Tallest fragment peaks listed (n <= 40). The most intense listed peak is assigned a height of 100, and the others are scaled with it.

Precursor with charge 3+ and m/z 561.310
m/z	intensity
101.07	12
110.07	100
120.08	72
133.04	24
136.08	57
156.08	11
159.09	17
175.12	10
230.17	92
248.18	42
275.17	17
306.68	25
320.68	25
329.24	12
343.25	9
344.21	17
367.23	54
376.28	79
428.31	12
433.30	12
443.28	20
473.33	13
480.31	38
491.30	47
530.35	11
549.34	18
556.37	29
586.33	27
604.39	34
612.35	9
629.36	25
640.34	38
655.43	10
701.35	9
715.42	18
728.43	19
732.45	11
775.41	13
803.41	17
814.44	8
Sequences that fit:
1) (tmt)-HIC(cam)YFQIDK(tmt), probability 99%
Modifications: a TMT 6/10/11-plex tag on the N-terminus, carbamidomethylation on C3 and a TMT 6/10/11-plex tag on K9
Theoretical neutral mass: 1680.9063 Da
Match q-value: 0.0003
Source protein: Dipeptidyl peptidase 4 (DPP4, P27487)
Position in protein: 383-391
Species: Homo sapiens
Peak identities:
101.07	imm(Q)
110.07	imm(H)
120.08	imm(F)
133.04	imm(C(cam))
136.08	imm(Y)
230.17	whole tag
320.68	b3^2
367.23	b1
376.28	y1
480.31	b2
491.30	y2
604.39	y3
612.35	a3
640.34	b3
715.42	y4-NH3
732.45	y4
775.41	a4
803.41	b4

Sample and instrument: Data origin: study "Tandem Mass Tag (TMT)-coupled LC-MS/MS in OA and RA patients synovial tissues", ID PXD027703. The specimen is from Homo sapiens. Recorded for this sample: run type: fraction series; material: synovial tissue; mixed groups: rheumatoid arthritis pools and osteoarthritis pools; extract: high pH reversed-phase peptide fraction. Digest: trypsin. Mass spectrometer Q Exactive, fragmentation HCD.